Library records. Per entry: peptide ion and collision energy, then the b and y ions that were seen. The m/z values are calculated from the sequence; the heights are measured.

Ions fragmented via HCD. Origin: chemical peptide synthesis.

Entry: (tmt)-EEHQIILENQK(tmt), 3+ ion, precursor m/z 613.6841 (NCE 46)
313.161 310 b3++
359.213 220 b1
376.276 270 y1
377.190 979 b4++
433.732 50 b5++
488.255 849 b2
490.274 20 b6++
504.334 120 y2
618.377 140 y3
625.314 999 b3
747.420 100 y4
753.373 230 b4
860.504 90 y5
866.457 40 b5
973.588 30 y6

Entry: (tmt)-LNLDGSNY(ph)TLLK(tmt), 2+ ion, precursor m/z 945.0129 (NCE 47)
343.254 949 b1
376.276 919 y1
457.297 999 b2
489.360 380 y2
570.381 210 b3
602.444 140 y3
685.408 609 b4
703.492 70 y4
742.430 110 b5
829.462 90 b6
943.505 160 b7
1186.534 20 b8

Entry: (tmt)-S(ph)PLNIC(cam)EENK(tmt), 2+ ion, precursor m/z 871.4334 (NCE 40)
376.276 949 y1
397.169 999 b1
490.319 809 y2
607.305 80 b3
619.361 490 y3
721.348 160 b4
748.404 300 y4
908.435 639 y5
1021.519 160 y6
1135.562 170 y7
1345.698 230 y9

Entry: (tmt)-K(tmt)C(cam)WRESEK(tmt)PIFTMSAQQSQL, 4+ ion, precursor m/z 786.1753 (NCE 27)
132.102 71 y1
260.160 214 y2
347.193 143 y3
750.761 214 b12+++
794.441 285 b13+++
823.451 428 b14+++
847.130 642 b15+++
889.817 999 b16+++
896.511 71 b8++
932.503 571 b17+++
961.514 357 b18+++
962.506 214 y15++

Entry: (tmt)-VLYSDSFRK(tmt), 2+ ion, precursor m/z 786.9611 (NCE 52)
329.239 999 b1
376.276 460 y1
442.323 340 b2
532.377 30 y2
605.386 80 b3
679.445 20 y3
766.477 110 y4
807.445 120 b5
1041.545 20 b7

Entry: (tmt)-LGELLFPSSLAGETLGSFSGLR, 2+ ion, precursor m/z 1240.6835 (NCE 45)
175.119 120 y1
288.203 10 y2
343.254 190 b1
345.224 40 y3
400.276 180 b2
432.257 40 y4
529.318 999 b3
562.291 20 y11++
579.325 30 y5
642.402 559 b4
666.357 20 y6
723.378 50 y7
755.486 330 b5
836.462 40 y8
902.555 140 b6
937.510 90 y9
1123.574 40 y11
1173.672 10 b9
1194.611 40 y12
1307.695 20 y13
1394.727 20 y14
1481.759 20 y15
1578.812 130 y16
1725.881 30 y17
1838.965 10 y18

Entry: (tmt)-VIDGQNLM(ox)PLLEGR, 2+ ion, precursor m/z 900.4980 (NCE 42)
175.119 290 y1
232.140 669 y2
329.239 999 b1
361.183 100 y3
442.323 310 b2
474.267 80 y4
557.350 599 b3
587.351 20 y5
614.371 100 b4
684.404 220 y6
742.430 190 b5
856.473 280 b6
969.557 90 b7

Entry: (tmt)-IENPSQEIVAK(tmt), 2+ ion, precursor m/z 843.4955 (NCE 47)
343.254 999 b1
376.276 539 y1
447.313 509 y2
472.297 999 b2
546.381 220 y3
586.340 599 b3
659.465 70 y4
683.393 70 b4
770.425 80 b5
898.483 70 b6
1027.526 70 b7

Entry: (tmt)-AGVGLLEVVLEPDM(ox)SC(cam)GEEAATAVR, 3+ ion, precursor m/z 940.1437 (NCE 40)
175.119 180 y1
274.187 30 y2
301.207 60 b1
345.224 50 y3
358.229 60 b2
446.272 60 y4
457.297 120 b3
514.319 220 b4
517.309 80 y5
588.346 130 y6
627.403 669 b5
717.389 100 y7
740.487 390 b6
846.432 40 y8
869.529 999 b7
903.453 150 y9
968.598 370 b8
1063.484 100 y10
1067.666 200 b9
1150.516 130 y11
1180.750 50 b10
1309.793 40 b11
1412.578 10 y13
1509.631 50 y14